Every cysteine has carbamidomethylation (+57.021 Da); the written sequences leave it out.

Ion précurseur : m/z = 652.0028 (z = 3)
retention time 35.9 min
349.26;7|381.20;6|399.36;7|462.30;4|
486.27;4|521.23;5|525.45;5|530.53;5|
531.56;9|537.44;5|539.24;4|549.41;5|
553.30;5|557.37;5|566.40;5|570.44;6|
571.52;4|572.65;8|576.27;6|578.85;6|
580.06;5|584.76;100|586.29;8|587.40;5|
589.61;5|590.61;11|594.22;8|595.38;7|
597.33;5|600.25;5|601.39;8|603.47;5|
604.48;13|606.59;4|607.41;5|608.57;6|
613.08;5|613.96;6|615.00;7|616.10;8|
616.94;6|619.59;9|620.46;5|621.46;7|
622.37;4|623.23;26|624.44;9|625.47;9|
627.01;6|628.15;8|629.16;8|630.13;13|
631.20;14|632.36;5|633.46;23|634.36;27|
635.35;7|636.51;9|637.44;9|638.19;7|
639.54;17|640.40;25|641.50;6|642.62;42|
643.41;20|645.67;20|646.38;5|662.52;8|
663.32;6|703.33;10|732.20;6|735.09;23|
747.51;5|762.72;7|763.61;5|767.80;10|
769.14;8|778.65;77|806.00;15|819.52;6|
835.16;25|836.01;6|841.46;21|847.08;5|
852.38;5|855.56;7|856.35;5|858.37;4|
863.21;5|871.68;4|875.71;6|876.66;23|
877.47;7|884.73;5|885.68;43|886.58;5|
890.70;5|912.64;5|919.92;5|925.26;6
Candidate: SPTLSYYSSGLHNISVTK
Probability: 0.80
Measured neutral mass: 1952.987 Da
Interpreted peaks:
m/z 735.09: y13++
m/z 778.65: y14++
m/z 835.16: y15++
m/z 885.68: y16++
m/z 623.23: y17+++
m/z 486.27: b5

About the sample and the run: The sample: run type: standard; material: synthetic tryptic peptide pool. Acquisition details: instrument Orbitrap Fusion ETD, fragmentation CID. MS2 resolution: low (0.5 m/z tolerance). The peptides are synthetic standards.